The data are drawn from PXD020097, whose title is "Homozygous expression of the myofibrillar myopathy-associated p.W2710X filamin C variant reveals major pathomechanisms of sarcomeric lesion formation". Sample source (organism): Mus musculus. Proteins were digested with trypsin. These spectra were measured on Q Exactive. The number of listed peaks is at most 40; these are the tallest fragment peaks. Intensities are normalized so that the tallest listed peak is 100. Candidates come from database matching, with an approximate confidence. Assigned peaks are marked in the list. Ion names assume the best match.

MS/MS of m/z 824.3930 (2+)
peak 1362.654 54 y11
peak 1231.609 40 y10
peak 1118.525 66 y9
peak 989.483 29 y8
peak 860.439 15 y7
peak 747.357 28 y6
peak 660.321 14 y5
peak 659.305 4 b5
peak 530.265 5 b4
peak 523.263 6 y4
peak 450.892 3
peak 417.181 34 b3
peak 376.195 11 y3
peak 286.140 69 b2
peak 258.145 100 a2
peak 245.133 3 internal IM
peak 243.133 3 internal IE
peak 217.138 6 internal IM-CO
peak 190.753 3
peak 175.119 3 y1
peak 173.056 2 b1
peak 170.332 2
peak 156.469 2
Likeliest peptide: (cam)-DIMIEELSHFSNR
Conf.: high
Alternatives: D(cam)IMIEELSHFSNR (very low)
The peaks do not settle the modification site.
PTMs: carbamidomethylation on the N-terminus
Explained intensity: 98%
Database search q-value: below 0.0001
Precursor neutral mass: 1646.771 Da
Order not shown by the fragments: S11-N12